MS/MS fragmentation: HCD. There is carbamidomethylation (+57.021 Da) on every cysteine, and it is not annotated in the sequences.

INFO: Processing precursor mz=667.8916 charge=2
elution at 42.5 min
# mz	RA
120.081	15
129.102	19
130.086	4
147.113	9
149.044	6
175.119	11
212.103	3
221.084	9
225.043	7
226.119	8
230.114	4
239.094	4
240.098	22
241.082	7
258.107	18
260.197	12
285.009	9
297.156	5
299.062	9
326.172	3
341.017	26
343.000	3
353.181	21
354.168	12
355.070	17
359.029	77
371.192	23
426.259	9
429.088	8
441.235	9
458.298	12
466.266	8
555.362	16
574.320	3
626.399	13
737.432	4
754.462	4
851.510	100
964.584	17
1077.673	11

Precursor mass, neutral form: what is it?
With 1.00728 as the proton mass, (m/z − 1.00728) × 2 = 1333.769 Da.

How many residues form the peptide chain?
Length: 12 residues.

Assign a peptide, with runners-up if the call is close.
QEILPQAPIAVR
Estimated confidence: 0.99
Close rivals: none found

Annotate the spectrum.
175.119 y1
226.119 int(PQ)
230.114 a2
240.098 b2-H2O
241.082 b2-NH3
258.107 b2
297.156 int(PQA)
353.181 b3-H2O
354.168 b3-NH3
371.192 b3
426.259 y8 2+
466.266 b4-H2O
555.362 y5
626.399 y6
737.432 y7-NH3
754.462 y7
851.510 y8
964.584 y9
1077.673 y10